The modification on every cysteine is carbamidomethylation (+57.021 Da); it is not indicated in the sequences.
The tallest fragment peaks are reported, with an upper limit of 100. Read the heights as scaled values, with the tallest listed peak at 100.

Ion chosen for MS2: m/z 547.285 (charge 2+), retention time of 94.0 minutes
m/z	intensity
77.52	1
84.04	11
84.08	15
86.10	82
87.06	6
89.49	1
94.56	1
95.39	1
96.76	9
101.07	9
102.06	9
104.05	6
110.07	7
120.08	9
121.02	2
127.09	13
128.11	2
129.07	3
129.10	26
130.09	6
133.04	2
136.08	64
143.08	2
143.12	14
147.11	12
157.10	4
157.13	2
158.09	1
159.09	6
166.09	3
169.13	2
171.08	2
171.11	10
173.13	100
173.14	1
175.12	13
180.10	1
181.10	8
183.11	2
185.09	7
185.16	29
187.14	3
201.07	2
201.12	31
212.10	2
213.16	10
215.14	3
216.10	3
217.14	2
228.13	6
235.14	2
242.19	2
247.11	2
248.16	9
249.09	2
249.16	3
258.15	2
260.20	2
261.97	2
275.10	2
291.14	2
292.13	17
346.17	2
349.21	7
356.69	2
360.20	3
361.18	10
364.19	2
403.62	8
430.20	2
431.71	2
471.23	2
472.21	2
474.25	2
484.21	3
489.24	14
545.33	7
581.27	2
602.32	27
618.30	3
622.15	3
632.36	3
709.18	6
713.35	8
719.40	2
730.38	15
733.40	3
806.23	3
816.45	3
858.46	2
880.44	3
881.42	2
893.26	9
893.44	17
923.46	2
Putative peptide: SLYQIQGER
Match probability: 99%
Modifications: none
Chemical formula: C47H76N14O16
Intensity explained: 55%
Cleavages seen: 6 of 8
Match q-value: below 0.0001
Measured neutral mass: 1092.555 Da
Stretches of unproven order: S1-L2, G7-E8
Assigned peaks: 84.04 is Imm-E-H2O, 86.10 is Imm-L/I, 101.07 is Imm-Q, 102.06 is Imm-E, 136.08 is Imm-Y, 158.09 is y1-NH3, 173.13 is a2, 175.12 is y1, 183.11 is b2-H2O, 201.12 is b2, 292.13 is YQ internal, 356.69 is y6-H2O^2, 361.18 is y3, 364.19 is b3, 471.23 is y4-H2O, 472.21 is y4-NH3, 489.24 is y4, 602.32 is y5, 713.35 is y6-NH3, 730.38 is y6, 893.44 is y7

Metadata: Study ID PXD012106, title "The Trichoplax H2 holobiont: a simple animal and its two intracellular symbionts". Sample species: Trichoplax sp. H2. The protease here was trypsin. Mass spectrometer Q Exactive, fragmentation HCD.